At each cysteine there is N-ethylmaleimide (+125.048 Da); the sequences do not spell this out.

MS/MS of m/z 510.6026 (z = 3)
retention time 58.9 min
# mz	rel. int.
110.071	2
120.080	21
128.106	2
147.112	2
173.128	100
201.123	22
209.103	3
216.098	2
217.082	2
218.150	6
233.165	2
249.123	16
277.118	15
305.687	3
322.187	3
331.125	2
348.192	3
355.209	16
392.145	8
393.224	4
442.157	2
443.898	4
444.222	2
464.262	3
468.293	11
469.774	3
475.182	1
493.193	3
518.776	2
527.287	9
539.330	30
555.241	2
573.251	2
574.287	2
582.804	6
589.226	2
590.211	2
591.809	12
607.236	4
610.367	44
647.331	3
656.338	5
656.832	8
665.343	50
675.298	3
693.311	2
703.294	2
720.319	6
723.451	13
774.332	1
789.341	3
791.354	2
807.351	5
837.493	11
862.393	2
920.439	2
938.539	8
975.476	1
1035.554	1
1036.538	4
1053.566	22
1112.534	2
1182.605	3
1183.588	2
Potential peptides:
  SLFEDTNLAAIHAK [secure, 99%]
Modified residues: none
Elemental formula: C68H108N18O22
Calculated mass: 1528.7886 Da
Explained intensity: 91%
Backbone bonds with an ion: 12 of 13
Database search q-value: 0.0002
Neutral mass: 1528.786 Da
Peptide ends: one end was not made by the enzyme
Order not shown by the fragments: S1-L2
What each peak is: 147.112 y1 +K, 218.150 y2 +A, 355.209 y3 +H, 468.293 y4 +I, 539.330 y5 +A, 610.367 y6 +A, 305.687 y6^2, 723.451 y7 +L, 837.493 y8 +N, 938.539 y9 +T, 469.774 y9^2, 1053.566 y10 +D, 527.287 y10^2, 1182.605 y11 +E, 591.809 y11^2, 665.343 y12^2 +F, 443.898 y12^3, 201.123 b2 +SL, 348.192 b3 +F, 693.311 b6 +EDT, 807.351 b7 +N, 920.439 b8 +L, 656.832 b12^2, 1035.554 y10-18, 1036.538 y10-17, 518.776 y10-17^2, 582.804 y11-18^2, 656.338 y12-18^2, 675.298 b6-18, 789.341 b7-18, 173.128 a2, 209.103 internal HA, 216.098 internal TN, 217.082 internal DT, 249.123 internal FE-28, 277.118 internal FE, 322.187 internal AIH, 331.125 internal DTN, 392.145 internal FED, 393.224 internal AAIH, 493.193 internal FEDT, 110.071 Imm-H, 120.080 Imm-F

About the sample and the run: Organisms in this study: Yarrowia lipolytica and Rhodotorula toruloides. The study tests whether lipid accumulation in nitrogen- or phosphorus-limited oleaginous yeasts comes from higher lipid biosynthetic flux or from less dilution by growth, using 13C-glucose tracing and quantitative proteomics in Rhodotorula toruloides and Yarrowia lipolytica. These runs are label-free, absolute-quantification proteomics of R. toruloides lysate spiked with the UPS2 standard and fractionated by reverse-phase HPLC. The sample: strain: IFO0880; material: cells; method: label-free data-dependent acquisition, Orbitrap Fusion Lumos. Proteins were subjected to digestion with trypsin. Peptide fragmentation: HCD.